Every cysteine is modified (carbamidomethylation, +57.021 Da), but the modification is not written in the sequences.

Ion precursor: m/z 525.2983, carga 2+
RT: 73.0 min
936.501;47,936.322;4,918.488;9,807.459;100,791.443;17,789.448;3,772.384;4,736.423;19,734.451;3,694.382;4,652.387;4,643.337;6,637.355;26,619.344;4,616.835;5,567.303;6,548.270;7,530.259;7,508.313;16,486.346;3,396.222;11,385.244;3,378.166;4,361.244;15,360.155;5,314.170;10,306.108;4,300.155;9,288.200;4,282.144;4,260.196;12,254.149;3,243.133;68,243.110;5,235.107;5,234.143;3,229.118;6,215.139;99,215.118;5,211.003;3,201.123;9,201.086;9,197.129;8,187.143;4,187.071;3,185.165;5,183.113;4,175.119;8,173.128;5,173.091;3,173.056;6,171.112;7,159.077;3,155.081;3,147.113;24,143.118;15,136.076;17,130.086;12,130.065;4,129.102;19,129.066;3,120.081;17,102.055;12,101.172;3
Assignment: IEAVEFTIK, 99%
Precursor mass error: +1.5 ppm | Intensity explained: 75% | Bond coverage: 8 of 8 | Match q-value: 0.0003 | Precursor neutral mass: 1048.582 Da | Order taken from the database: none
Explained peaks:
807.459  y7
215.139  a2
243.133  b2
936.501  y8
637.355  y5
147.113  y1
736.423  y6
129.102  y1-H2O
120.081  imm. F
508.313  y4
143.118  internal AV-CO
361.244  y3
102.055  imm. E
130.086  y1-NH3
260.196  y2
314.170  b3
300.155  internal EAV
201.086  internal EA
201.123  internal VE-CO
918.488  y8-H2O
171.112  internal AV
229.118  internal VE
360.155  internal EFT-H2O
282.144  internal EAV-H2O
378.166  internal EFT
619.344  y5-H2O
772.384  b7-H2O
173.091  internal EA-CO
789.448  y7-H2O

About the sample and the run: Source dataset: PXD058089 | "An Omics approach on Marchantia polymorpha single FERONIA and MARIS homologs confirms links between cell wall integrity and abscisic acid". Origin (species): Marchantia polymorpha. Proteins were cut into peptides with trypsin. Measured on Q Exactive Plus (HCD).